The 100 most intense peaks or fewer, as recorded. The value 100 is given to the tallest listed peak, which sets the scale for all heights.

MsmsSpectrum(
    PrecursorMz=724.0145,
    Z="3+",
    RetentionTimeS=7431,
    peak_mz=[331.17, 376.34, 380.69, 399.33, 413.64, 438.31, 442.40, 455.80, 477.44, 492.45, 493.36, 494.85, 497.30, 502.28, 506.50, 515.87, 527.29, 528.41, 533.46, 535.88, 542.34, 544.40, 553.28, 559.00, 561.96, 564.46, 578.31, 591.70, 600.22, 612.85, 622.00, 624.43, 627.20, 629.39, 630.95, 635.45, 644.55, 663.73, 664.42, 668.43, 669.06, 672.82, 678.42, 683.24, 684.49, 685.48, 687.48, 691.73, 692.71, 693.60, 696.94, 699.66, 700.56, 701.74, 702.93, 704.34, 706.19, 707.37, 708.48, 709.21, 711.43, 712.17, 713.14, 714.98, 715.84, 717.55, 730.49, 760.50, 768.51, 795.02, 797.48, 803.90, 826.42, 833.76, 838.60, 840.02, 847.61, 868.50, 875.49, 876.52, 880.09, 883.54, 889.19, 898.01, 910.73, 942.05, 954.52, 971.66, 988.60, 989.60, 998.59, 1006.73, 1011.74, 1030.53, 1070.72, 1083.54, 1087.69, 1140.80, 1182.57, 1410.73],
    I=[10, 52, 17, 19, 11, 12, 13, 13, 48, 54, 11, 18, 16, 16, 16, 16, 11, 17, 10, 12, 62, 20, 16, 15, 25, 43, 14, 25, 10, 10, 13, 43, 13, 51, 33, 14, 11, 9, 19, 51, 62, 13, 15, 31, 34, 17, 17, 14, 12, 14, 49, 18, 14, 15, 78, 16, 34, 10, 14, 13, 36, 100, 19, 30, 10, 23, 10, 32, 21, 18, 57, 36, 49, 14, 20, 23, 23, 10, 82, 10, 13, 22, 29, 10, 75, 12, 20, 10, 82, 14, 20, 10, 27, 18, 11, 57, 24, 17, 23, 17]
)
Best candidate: [+229.1629]-C[+57.0215]YASDQEVLDMHGFLR [almost certain]
Precursor mass error: +1.4 ppm
Matched intensity: 33%
Bonds covered: 14 of 15
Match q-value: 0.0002
Protein: Protein PML (PML, P29590)
Protein positions: 338-353
Residues the ladder does not order: C1-Y2
Fragment ions:
y7++: 438.31
y4+: 492.45
y4+ isotope: 493.36
y8++: 494.85
y9++: 544.40
b2+: 553.28
b3+: 624.43
y5+: 629.39
b10-H2O++: 696.94
b10++: 706.19
b4+: 711.43
y12++: 730.49
y6+: 760.50
b5+: 826.42
b12++: 840.02
b13++: 868.50
y7+: 875.49
y7+ isotope: 876.52
b14++: 942.05
b6+: 954.52
y8+: 988.60
y8+ isotope: 989.60
b15++: 998.59
b7+: 1083.54
y9+: 1087.69
b8+: 1182.57
b10+: 1410.73

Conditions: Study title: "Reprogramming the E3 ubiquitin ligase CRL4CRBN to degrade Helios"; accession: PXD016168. The sample originates from Homo sapiens. Recorded for this sample: run type: fraction series; strain: Jurkat; material: cells; health: T-cell acute lymphoblastic leukemia cell line; time: 4 hours; tmt channels: vehicle (DMSO) x3, ALV1 1 µM, ALV2 1 µM; fraction: 16. The digest was prepared with trypsin. Mass spectrometer: Orbitrap Fusion Lumos. Fragmentation method: CID. Fragments were measured at unit resolution, so match them within 0.5 m/z.